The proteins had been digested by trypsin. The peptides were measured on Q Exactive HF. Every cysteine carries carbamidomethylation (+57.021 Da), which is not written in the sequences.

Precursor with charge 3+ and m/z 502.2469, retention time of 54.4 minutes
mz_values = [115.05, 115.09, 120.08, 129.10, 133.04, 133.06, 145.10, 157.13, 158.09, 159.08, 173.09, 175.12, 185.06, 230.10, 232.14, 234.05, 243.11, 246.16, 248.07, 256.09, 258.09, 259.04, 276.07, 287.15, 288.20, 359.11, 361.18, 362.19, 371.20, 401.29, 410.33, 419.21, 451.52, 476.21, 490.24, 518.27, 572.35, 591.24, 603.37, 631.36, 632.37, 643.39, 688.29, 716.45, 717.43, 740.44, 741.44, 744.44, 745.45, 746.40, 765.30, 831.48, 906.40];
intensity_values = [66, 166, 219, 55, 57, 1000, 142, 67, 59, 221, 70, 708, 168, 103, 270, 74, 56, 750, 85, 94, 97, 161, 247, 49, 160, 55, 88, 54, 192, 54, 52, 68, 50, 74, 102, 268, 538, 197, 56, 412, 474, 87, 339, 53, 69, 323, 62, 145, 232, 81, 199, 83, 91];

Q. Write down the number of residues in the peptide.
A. The peptide has 13 residues.

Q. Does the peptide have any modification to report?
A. No, nothing to report.

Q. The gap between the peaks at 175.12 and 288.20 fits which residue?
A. Observed difference: 113.08. Matching residue: leucine or isoleucine (L/I). Residue mass: 113.08.

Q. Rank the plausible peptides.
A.
  DCAFRDPAGNLLR, 0.99

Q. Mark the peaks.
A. y1 +R (175.12), y2 +L (288.20), y3 +L (401.29), y5 +GN (572.35), y6 +A (643.39), y7 +P (740.44), b2 +DC (276.07), b6 (765.30), y1-NH3 (158.09), a2 (248.07), internal AGN (243.11), internal FRD (419.21), internal AFRD (490.24), imm F (120.08), imm C(cam) (133.04)
Likely interfering peptide: RVDFLIAPDDDAR (3+), giving y2 (246.16), y3 (361.18), b3 (371.20), y4 (476.21), b4 (518.27), y5 (591.24), b5 (631.36), y6 (688.29), b6 (744.44)